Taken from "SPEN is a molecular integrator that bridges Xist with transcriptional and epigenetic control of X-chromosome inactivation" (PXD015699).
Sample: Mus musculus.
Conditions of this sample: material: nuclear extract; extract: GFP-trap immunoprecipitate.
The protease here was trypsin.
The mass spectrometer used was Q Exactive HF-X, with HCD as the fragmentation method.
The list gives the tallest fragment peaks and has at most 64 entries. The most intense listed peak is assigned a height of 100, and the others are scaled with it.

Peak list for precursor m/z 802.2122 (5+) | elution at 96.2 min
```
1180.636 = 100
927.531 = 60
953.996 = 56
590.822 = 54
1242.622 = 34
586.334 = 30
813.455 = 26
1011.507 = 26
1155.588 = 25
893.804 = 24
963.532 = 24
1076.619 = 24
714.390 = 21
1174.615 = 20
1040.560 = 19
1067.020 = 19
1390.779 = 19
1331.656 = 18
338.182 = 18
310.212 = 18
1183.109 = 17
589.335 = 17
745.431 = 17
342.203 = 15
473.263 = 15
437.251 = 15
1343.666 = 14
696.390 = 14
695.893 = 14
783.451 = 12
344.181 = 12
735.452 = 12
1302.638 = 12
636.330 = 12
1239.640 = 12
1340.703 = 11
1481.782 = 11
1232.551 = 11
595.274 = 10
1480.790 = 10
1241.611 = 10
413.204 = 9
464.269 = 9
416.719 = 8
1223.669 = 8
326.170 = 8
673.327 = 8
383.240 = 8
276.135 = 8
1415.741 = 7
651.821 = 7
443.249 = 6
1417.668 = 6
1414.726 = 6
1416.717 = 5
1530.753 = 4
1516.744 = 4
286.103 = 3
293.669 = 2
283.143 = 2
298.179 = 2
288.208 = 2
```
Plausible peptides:
  DLLTDEPFSRQDIITLQDPTNLDKFNVSNFFHVK [90%]
Modified residues: none
Formula: C181H276N46O57
Theoretical neutral mass: 4006.0112 Da
Mass error: +3.3 ppm
Bonds covered: 8 of 33
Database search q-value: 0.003
Matched peaks: b3 (342.203), y3 (383.240), b4 (443.249), y16^3 (636.330), b11^2 (651.821), y16^2 (953.996), y17^2 (1011.507), y18-NH3^2 (1067.020), b11 (1302.638), b12 (1417.668), b13 (1530.753)